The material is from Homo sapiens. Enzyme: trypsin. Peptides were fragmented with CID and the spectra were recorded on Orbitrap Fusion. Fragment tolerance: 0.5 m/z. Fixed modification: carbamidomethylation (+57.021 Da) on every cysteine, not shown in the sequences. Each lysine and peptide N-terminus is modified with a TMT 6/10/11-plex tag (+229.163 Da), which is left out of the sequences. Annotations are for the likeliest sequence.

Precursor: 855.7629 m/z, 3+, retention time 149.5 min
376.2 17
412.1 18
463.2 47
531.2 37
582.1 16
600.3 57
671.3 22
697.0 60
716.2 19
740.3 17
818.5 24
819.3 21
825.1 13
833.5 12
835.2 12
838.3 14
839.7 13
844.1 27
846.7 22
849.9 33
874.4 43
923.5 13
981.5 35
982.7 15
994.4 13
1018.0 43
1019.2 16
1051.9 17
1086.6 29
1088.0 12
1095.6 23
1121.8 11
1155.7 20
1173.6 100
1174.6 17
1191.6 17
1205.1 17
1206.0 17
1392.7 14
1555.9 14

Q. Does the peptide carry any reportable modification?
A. No, none to report.

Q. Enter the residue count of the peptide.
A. Length: 18 residues.

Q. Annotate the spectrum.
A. 376.2 = y1; 463.2 = y2; 600.3 = y3; 671.3 = y4; 818.5 = y5; 981.5 = y6; 1392.7 = y9; 697.0 = y9++; 740.3 = y10++; 1018.0 = y15++; 531.2 = b3; 923.5 = b7; 1173.6 = b9; 874.4 = b13++; 1051.9 = b16++; 1095.6 = b17++; 582.1 = y12+++ or y3-H2O; 1086.6 = b8 or b17-H2O++; 849.9 = parent-H2O+++; 982.7 = y6 iso1; 1174.6 = b9 iso1

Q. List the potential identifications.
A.
1. SVDFGSTYSPWQYFAHSK [0.99]

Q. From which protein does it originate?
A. Laminin subunit alpha-3 (LAMA3, Q16787), residues 174 to 191.

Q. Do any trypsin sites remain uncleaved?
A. None present.

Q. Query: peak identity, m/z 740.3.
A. At m/z 740.3 the ion is y10++, which denotes the last 10 residues (SPWQYFAHSK), charge 2+.

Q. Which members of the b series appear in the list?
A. b3, b7, b9, b13, b16 and b17.